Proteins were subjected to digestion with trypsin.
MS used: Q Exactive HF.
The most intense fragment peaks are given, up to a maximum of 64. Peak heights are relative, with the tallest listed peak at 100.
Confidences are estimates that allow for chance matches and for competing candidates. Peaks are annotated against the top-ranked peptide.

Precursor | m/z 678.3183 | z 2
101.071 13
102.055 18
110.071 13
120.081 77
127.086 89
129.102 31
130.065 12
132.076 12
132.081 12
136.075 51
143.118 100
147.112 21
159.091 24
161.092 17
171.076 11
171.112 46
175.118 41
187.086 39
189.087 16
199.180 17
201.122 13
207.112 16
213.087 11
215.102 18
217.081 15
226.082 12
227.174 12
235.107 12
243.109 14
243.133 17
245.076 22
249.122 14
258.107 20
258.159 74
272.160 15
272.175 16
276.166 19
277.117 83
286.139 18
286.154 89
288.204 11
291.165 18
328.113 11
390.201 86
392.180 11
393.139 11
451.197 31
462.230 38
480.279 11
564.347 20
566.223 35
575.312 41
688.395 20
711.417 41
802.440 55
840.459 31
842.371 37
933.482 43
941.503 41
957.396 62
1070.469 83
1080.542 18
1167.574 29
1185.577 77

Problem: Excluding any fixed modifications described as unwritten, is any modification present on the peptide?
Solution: Yes (carbamidomethylation on C8).

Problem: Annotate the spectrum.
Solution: 147.112 [y1 +K]; 291.165 [y3 +SG]; 451.197 [y4 +C[Carbamidomethyl]]; 566.223 [y5 +D]; 842.371 [y7 +YL]; 957.396 [y8 +D]; 1070.469 [y9 +L]; 286.154 [b2 +VW]; 129.102 [y1-H2O]; 258.159 [a2]; 392.180 [internal LDY]; 136.075 [imm Y]; 159.091 [imm W]

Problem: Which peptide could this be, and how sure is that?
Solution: VWLDYLDC[Carbamidomethyl]SGK
How sure: near certain, 99%

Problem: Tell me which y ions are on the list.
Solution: y1, y3, y4, y5, y7, y8 and y9.

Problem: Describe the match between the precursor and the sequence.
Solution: Computed m/z 678.3186, giving -0.5 ppm error.

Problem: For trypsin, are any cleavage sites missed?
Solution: None were missed.

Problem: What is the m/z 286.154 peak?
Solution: The peak at m/z 286.154 belongs to b2, i.e. the first 2 residues (VW), charge 1+.